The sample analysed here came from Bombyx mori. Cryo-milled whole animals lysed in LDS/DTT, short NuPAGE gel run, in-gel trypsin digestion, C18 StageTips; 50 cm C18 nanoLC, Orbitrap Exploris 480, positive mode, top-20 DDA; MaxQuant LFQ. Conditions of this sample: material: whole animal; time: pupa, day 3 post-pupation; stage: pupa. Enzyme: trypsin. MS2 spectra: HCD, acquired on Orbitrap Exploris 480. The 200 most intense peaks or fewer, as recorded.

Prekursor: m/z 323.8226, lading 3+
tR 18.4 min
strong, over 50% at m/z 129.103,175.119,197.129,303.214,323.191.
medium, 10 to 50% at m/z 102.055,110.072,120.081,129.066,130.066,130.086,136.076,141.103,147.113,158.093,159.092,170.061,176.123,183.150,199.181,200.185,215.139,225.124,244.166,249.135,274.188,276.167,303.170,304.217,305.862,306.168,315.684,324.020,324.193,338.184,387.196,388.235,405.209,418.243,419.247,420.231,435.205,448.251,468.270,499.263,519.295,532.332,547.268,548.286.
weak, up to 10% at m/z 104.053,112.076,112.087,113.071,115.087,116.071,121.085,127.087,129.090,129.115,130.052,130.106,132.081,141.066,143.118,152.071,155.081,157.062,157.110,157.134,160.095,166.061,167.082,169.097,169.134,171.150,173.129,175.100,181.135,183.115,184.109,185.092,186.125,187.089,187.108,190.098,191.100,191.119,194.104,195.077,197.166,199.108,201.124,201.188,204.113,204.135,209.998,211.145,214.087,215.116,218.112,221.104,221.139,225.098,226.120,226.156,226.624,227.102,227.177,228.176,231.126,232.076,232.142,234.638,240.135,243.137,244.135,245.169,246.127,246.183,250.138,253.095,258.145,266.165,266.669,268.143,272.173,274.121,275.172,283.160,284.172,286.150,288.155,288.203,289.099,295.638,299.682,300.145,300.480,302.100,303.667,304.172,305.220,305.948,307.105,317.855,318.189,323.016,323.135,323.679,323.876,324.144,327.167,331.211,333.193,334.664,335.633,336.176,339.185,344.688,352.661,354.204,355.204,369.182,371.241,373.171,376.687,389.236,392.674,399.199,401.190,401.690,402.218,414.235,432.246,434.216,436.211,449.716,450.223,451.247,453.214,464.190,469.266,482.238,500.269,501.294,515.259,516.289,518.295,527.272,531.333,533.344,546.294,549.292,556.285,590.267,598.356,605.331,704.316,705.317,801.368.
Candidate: APPNHDYR (0.99)
Mods: none
Elemental formula: C42H60N14O13
Calculated monoisotopic mass: 968.4464 Da
Share of listed intensity explained: 15%
Bonds covered: 7 of 7
Neutral mass: 968.446 Da
Annotated peaks:
- 110.072: immonium H
- 112.087: immonium R-17
- 129.115: immonium R
- 136.076: immonium Y
- 141.103: a2
- 157.110: y1-18
- 158.093: y1-17
- 169.097: b2
- 175.119: y1
- 176.123: y1+i
- 295.638: y4(2+)
- 300.145: y7(3+)
- 300.480: y7(3+)+i
- 338.184: y2
- 339.185: y2+i
- 352.661: y5(2+)
- 392.674: y6-17(2+)
- 401.190: y6(2+)
- 401.690: y6(2+)+i
- 435.205: y3-18
- 436.211: y3-18+i
- 449.716: y7(2+)
- 453.214: y3
- 590.267: y4
- 704.316: y5
- 705.317: y5+i
- 801.368: y6